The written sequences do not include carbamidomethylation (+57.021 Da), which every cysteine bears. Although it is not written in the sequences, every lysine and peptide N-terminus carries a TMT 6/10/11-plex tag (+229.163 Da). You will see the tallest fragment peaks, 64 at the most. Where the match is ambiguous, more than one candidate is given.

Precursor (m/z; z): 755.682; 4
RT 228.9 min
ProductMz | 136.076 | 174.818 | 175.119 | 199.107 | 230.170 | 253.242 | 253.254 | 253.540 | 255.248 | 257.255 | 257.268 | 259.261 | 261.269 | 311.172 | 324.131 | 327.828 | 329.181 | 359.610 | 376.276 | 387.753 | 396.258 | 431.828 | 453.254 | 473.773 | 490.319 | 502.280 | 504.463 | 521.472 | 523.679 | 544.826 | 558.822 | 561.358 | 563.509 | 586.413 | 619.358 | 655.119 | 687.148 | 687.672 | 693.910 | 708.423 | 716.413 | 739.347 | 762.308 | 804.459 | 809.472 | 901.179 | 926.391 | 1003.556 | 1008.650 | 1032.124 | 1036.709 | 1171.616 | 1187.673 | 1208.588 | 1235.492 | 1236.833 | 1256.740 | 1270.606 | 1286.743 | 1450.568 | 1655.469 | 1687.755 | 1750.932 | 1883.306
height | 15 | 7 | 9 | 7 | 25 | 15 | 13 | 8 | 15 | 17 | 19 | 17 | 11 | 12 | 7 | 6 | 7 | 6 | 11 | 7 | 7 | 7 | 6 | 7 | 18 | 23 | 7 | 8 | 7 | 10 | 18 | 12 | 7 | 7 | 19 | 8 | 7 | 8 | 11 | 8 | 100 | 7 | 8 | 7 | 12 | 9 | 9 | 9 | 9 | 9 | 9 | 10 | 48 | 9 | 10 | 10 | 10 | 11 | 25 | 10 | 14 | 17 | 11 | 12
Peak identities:
136.076  imm(Y)
230.170  intact tag
311.172  int. LQS-H2O
329.181  int. LQS
376.276  y1+
473.773  b6++
490.319  y2+
502.280  b7++
558.822  b8++
561.358  b3+
619.358  y3+
708.423  b4+
716.413  y4+
809.472  b5+
1003.556  b7+
1187.673  b9+
1286.743  b10+
Sequence: LAFFTHGIAVVYNSLLQSLPENK
Match probability: 99%
Other candidates: nothing close
Calculated monoisotopic mass: 3018.6948 Da | Explained intensity: 45% | Precursor neutral mass: 3018.699 Da

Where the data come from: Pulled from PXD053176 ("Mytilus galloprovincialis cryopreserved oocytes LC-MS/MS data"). Derived from Mytilus galloprovincialis. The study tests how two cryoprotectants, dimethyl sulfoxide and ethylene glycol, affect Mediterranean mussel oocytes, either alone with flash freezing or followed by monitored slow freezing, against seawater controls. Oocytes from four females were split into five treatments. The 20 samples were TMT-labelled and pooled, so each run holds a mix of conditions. Sample conditions: material: oocytes; multiplexed conditions: seawater control, DMSO 1.5 M, ethylene glycol 1.5 M, each cryoprotectant with flash freezing or monitored slow freezing; fraction: 8. Digested with trypsin. The mass spectrometer used for acquisition was LTQ Orbitrap Elite.